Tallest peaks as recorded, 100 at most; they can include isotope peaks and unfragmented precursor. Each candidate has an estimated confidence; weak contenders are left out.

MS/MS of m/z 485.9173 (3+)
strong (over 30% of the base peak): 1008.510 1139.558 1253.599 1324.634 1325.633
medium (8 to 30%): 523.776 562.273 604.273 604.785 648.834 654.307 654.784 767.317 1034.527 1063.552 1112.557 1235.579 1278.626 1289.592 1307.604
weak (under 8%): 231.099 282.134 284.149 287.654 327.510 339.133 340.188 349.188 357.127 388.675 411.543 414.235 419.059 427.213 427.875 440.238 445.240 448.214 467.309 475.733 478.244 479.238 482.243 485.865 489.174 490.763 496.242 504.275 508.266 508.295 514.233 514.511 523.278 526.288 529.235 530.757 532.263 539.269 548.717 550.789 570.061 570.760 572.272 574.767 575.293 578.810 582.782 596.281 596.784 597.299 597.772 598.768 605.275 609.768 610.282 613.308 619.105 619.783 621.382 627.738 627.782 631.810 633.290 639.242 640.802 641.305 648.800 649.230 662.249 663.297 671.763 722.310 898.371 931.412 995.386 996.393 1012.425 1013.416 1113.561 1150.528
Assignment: LKKNHEEEMNAL - favoured
Measured neutral mass: 1454.730 Da
Explained peaks: 440.238 b7^2; 496.242 b8-NH3^2; 598.768 y10-H2O^2; 621.382 b5; 654.307 b11-NH3^2; 1008.510 b8; 1139.558 b9; 1235.579 b10-H2O; 1253.599 b10; 1307.604 b11-NH3; 1324.634 b11; 1325.633 b11 iso1

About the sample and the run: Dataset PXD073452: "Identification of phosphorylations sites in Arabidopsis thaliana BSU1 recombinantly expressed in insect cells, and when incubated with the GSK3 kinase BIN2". Origin (species): Arabidopsis thaliana. Recombinant proteins run on SDS-PAGE, Coomassie-stained bands excised and digested with trypsin or chymotrypsin; nano-LC C18 reversed-phase separation with data-dependent MS/MS on a timsTOF Pro (PASEF) or Orbitrap Fusion (HCD, ion trap MS2). The proteins were cleaved with chymotrypsin.